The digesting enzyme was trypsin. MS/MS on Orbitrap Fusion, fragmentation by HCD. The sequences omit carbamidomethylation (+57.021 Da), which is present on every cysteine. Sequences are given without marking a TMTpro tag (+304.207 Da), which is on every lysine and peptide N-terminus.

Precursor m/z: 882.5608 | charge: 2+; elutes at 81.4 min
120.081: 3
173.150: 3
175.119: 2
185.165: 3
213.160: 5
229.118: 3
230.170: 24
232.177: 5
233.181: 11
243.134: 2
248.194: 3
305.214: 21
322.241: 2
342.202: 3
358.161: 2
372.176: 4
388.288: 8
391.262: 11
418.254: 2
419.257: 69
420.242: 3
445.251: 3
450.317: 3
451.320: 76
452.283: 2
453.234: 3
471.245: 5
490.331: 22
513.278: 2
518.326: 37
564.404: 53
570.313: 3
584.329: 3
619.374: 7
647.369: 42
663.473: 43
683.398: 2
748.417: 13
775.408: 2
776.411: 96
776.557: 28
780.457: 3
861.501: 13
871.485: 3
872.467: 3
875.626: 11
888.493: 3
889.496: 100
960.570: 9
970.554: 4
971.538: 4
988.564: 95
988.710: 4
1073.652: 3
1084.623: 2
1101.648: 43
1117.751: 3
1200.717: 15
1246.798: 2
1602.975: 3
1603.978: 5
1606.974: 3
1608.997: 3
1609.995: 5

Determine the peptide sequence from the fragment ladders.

The precursor ion at m/z 882.5608 carries charge 2+, so its neutral mass is 1763.107 Da.

For the y series, read from the C-terminus and start from water plus a proton (19.018):
y1 451.320: +432.302 = K(+304.21)
y2 564.404: +113.084 = L/I
y3 663.473: +99.069 = V
y4 776.557: +113.084 = L/I
y5 875.626: +99.069 = V
y6 988.710: +113.084 = L/I
y7 1117.751: +129.041 = E
y8 1246.798: +129.047 = E
Difference between MH+ and the last y ion: 517.32 = a gap that could be G + R, or N + V, after taking off the terminal +304.21

With a proton (1.007) as the starting point, the b ladder from the N-terminus reads:
b1 419.257: +418.250 = N with the terminal +304.21
b2 518.326: +99.069 = V
b3 647.369: +129.043 = E
b4 776.411: +129.042 = E
b5 889.496: +113.085 = L/I
b6 988.564: +99.068 = V
b7 1101.648: +113.084 = L/I
b8 1200.717: +99.069 = V
Difference between MH+ less water and the last b ion: 545.39 = a gap that could be K(+304.21) + L/I

Matched peptide: NVEELVIVLK. Calculated mass: 1763.105 Da. The steps do not tell L from I, so the letters chosen there are not shown by the ladders.

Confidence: 0.99
Fragment ions:
185.165,int. LV-CO
213.160,int. LV
229.118,int. VE
243.134,int. EL
305.214,intact tag
342.202,int. ELV
358.161,int. VEE
372.176,int. EEL
391.262,a1
419.257,b1
451.320,y1
471.245,int. VEEL
490.331,a2
518.326,b2
564.404,y2
619.374,a3
647.369,b3
663.473,y3
748.417,a4
776.411,b4
776.557,y4
861.501,a5
871.485,b5-H2O
872.467,b5-NH3
875.626,y5
889.496,b5
960.570,a6
970.554,b6-H2O
971.538,b6-NH3
988.564,b6
988.710,y6
1073.652,a7
1084.623,b7-NH3
1101.648,b7
1117.751,y7
1200.717,b8
1246.798,y8